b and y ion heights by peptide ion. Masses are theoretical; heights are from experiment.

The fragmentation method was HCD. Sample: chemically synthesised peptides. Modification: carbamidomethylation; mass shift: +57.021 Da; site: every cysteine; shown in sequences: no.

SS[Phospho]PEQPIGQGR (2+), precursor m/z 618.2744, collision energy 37
```
175.119|23 y(1)
232.140|12 y(2)
417.220|21 y(4)
491.259|9 y(9)(2+)
530.305|5 y(5)
627.357|100 y(6)
755.416|30 y(7)
884.458|48 y(8)
981.511|7 y(9)
```

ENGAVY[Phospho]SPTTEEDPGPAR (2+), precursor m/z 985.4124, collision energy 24
```
175.119|3 y(1)
301.114|3 b(3)
343.209|3 y(3)
372.151|19 b(4)
471.220|19 b(5)
497.283|100 y(5)
612.310|15 y(6)
714.249|22 b(6)
741.353|14 y(7)
750.306|2 y(13)(2+)
799.840|20 y(14)(2+)
801.281|22 b(7)
835.359|9 y(15)(2+)
863.870|23 y(16)(2+)
870.395|16 y(8)
920.891|3 y(17)(2+)
971.443|14 y(9)
1169.543|97 y(11)
1229.472|3 b(11)
1256.575|82 y(12)
1358.515|4 b(12)
1473.542|24 b(13)
1499.605|60 y(13)
1598.673|16 y(14)
```

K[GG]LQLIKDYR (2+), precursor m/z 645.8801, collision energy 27
```
175.119|12 y(1)
338.182|100 y(2)
356.229|12 b(2)
453.209|10 y(3)
468.269|5 y(7)(2+)
484.288|11 b(3)
581.304|19 y(4)
597.372|7 b(4)
694.388|14 y(5)
710.456|11 b(5)
807.472|17 y(6)
935.531|46 y(7)
953.578|68 b(7)
1048.615|9 y(8)
```

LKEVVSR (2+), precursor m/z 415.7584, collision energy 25
```
175.119|3 y(1)
242.186|19 b(2)
262.151|3 y(2)
359.216|37 y(6)(2+)
361.219|7 y(3)
371.229|7 b(3)
460.288|18 y(4)
470.297|2 b(4)
589.330|100 y(5)
717.425|6 y(6)
```

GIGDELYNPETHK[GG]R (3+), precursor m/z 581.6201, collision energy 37
```
171.113|16 b(2)
175.119|9 y(1)
228.134|6 b(3)
417.257|8 y(2)
441.233|22 y(6)(2+)
498.254|9 y(7)(2+)
554.316|12 y(3)
579.786|4 y(8)(2+)
655.363|24 y(4)
758.363|3 y(11)(2+)
784.406|10 y(5)
786.874|3 y(12)(2+)
881.459|100 y(6)
995.502|37 y(7)
1158.565|27 y(8)
```

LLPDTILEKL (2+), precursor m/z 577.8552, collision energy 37
```
132.102|14 y(1)
227.175|41 b(2)
260.197|60 y(2)
389.239|27 y(3)
464.771|64 y(8)(2+)
502.324|44 y(4)
512.308|38 b(9)(2+)
540.303|40 b(5)
615.408|13 y(5)
716.455|38 y(6)
831.482|44 y(7)
928.535|100 y(8)
```

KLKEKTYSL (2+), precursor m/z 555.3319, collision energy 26
```
132.102|8 y(1)
219.134|42 y(2)
242.186|24 b(2)
370.281|11 b(3)
434.742|13 y(7)(2+)
446.269|29 b(7)(2+)
489.785|82 b(8)(2+)
491.284|18 y(8)(2+)
611.340|13 y(5)
627.419|14 b(5)
728.466|11 b(6)
740.383|24 y(6)
868.477|100 y(7)
891.530|31 b(7)
981.562|75 y(8)
```

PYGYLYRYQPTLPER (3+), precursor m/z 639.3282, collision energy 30
```
175.119|6 y(1)
261.123|9 b(2)
318.145|6 b(3)
356.703|2 y(6)(2+)
401.214|3 y(3)
481.208|2 b(4)
580.315|2 y(9)(2+)
602.793|2 b(9)(2+)
615.346|1 y(5)
661.846|8 y(10)(2+)
712.399|10 y(6)
718.388|14 y(11)(2+)
799.920|11 y(12)(2+)
828.431|100 y(13)(2+)
909.962|66 y(14)(2+)
1003.521|2 y(8)
1204.579|1 b(9)
```

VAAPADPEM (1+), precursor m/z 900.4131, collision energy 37
```
150.058|4 y(1)
171.113|40 b(2)
242.150|11 b(3)
279.101|13 y(2)
339.203|7 b(4)
376.154|100 y(3)
491.181|16 y(4)
659.271|11 y(6)
```

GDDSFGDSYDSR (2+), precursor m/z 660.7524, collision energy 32
```
173.056|22 b(2)
175.119|7 y(1)
262.151|50 y(2)
288.083|16 b(3)
375.115|13 b(4)
377.178|7 y(3)
473.699|2 y(8)(2+)
522.183|3 b(5)
540.241|8 y(4)
627.273|42 y(5)
742.300|19 y(6)
799.322|100 y(7)
946.390|38 y(8)
1033.422|12 y(9)
1148.449|4 y(10)
```

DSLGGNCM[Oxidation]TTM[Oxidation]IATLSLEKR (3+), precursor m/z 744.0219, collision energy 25
```
175.119|5 y(1)
203.066|9 b(2)
303.214|5 y(2)
316.150|7 b(3)
373.172|8 b(4)
430.193|2 b(5)
432.257|3 y(3)
459.274|3 y(8)(2+)
544.236|4 b(6)
545.341|3 y(4)
632.373|12 y(5)
690.382|5 y(12)(2+)
745.457|6 y(6)
763.899|9 y(13)(2+)
843.915|22 y(14)(2+)
846.504|11 y(7)
900.936|15 y(15)(2+)
917.541|7 y(8)
929.447|33 y(16)(2+)
957.958|100 y(17)(2+)
1014.500|7 y(18)(2+)
1030.625|2 y(9)
1200.433|2 b(11)
```

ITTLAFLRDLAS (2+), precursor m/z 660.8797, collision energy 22
```
106.050|7 y(1)
177.087|37 y(2)
215.139|46 b(2)
290.171|3 y(3)
316.187|27 b(3)
405.198|5 y(4)
429.271|19 b(4)
458.784|3 b(8)(2+)
500.308|28 b(5)
503.290|2 y(9)(2+)
516.298|38 b(9)(2+)
553.814|21 y(10)(2+)
561.299|35 y(5)
572.840|62 b(10)(2+)
604.338|3 y(11)(2+)
608.358|100 b(11)(2+)
647.376|13 b(6)
674.383|33 y(6)
760.460|6 b(7)
821.452|69 y(7)
892.489|72 y(8)
916.561|13 b(8)
1005.573|22 y(9)
1031.588|25 b(9)
1106.620|39 y(10)
1144.672|34 b(10)
1207.668|8 y(11)
1215.710|7 b(11)
```

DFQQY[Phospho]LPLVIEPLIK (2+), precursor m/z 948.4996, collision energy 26
```
147.113|1 y(1)
260.197|1 y(2)
263.103|7 b(2)
391.161|7 b(3)
470.334|29 y(4)
511.336|1 y(9)(2+)
519.220|8 b(4)
599.376|19 y(5)
712.460|24 y(6)
753.423|9 y(12)(2+)
762.249|31 b(5)
811.529|15 y(7)
817.452|7 y(13)(2+)
875.333|24 b(6)
924.613|2 y(8)
1021.666|100 y(9)
1085.470|4 b(8)
1134.750|28 y(10)
1184.539|8 b(9)
1297.623|4 b(10)
1377.779|22 y(11)
1426.665|1 b(11)
1505.838|5 y(12)
```